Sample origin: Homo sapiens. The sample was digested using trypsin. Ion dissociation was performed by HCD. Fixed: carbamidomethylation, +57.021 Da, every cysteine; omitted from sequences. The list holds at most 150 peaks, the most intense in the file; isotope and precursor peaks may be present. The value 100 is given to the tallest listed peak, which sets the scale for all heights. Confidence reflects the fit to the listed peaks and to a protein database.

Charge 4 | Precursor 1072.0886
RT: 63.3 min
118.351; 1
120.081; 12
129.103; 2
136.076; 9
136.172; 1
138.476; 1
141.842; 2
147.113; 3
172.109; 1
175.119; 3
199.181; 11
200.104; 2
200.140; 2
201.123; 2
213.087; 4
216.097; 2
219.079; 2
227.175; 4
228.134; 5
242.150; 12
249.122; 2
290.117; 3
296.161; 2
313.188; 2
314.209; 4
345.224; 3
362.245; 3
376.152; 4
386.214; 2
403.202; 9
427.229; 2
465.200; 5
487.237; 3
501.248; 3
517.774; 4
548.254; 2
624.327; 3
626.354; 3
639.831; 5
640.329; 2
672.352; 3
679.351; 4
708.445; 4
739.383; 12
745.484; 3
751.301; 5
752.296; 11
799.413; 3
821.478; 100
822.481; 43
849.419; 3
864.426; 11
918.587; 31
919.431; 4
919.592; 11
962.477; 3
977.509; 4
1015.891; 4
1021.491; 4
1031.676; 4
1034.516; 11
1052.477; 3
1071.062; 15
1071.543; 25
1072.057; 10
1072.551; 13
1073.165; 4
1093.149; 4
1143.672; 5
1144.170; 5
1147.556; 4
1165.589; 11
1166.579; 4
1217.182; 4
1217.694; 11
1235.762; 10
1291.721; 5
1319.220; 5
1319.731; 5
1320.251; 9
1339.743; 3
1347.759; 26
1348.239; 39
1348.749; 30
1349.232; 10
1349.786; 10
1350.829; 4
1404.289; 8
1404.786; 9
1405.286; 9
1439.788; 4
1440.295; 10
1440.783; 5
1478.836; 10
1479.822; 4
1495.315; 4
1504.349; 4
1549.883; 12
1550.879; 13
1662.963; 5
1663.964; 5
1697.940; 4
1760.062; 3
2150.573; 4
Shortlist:
- LISMAYGQIGMIQALGGFFTYFVILAENGFLPIHLLGLR as its M+1 isotope | probable
Calculated mass: 4283.3043 Da
Bond coverage: 24 of 38
Protein: Sodium/potassium-transporting ATPase subunit alpha-1 (ATP1A1, P05023)
Position in protein: 849-887
Protein's organism: Homo sapiens
Measured neutral mass: 4284.325 Da (M+1 peak)
Order taken from the database: M4-Y6, G7-Q8, I12-Q13, G17-F18, Y21-I24, G29-F30, P32-I33, H34-L36, G37-L38
Assigned peaks: [(120.081, "F immonium"), (136.076, "Y immonium"), (175.119, "y1"), (199.181, "a2"), (227.175, "b2"), (228.134, "int. LGG"), (242.150, "int. ALG"), (290.117, "int. SMA"), (313.188, "int. IQA"), (314.209, "b3"), (345.224, "y3"), (403.202, "int. ISMA"), (427.229, "b4-H2O"), (679.351, "b6"), (708.445, "y6"), (864.426, "b8"), (918.587, "y8"), (919.592, "y8 iso1"), (977.509, "b9"), (1031.676, "y9"), (1034.516, "b10"), (1093.149, "y19++"), (1143.672, "y20++"), (1144.170, "y20++ iso1"), (1147.556, "b11-H2O"), (1165.589, "b11"), (1217.182, "y21++"), (1217.694, "y21++ iso1"), (1235.762, "y11"), (1319.220, "y23++"), (1319.731, "y23++ iso1"), (1347.759, "y24++"), (1349.786, "y12"), (1404.289, "y25++"), (1404.786, "y25++ iso1"), (1405.286, "y25++ iso2"), (1439.788, "y26++"), (1440.295, "y26++ iso1"), (1478.836, "y13"), (1495.315, "y27-NH3++"), (1549.883, "y14"), (1550.879, "y14 iso1"), (1662.963, "y15"), (1663.964, "y15 iso1")]